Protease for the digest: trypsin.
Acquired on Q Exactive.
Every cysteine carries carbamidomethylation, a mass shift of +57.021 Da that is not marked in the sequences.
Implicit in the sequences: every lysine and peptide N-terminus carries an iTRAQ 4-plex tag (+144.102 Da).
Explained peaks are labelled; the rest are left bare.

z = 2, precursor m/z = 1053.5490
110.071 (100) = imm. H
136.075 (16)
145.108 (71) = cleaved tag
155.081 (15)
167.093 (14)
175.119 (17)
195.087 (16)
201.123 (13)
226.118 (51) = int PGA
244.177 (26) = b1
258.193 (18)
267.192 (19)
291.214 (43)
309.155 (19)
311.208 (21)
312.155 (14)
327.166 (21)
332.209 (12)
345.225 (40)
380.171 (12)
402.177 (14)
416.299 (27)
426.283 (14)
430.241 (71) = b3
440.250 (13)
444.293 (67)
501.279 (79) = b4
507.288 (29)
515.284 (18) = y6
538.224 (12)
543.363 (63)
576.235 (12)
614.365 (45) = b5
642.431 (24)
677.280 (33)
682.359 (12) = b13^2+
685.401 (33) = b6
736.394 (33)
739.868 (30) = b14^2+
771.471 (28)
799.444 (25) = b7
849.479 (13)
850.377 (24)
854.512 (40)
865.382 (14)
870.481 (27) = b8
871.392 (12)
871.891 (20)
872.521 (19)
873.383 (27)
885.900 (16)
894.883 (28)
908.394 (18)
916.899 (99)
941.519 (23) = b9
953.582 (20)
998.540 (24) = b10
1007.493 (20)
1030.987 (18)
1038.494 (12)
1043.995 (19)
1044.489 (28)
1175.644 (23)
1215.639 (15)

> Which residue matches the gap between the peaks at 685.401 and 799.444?
They sit 114.043 apart, and that matches asparagine (N) (residue mass 114.043).

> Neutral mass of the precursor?
2105.083 Da, which is the difference m/z − 1.00728 multiplied by 2.

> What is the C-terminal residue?
Alanine [A].

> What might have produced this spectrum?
{"VADALANAAGHLDDLPGALSA": "99%"}

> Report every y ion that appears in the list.
y6.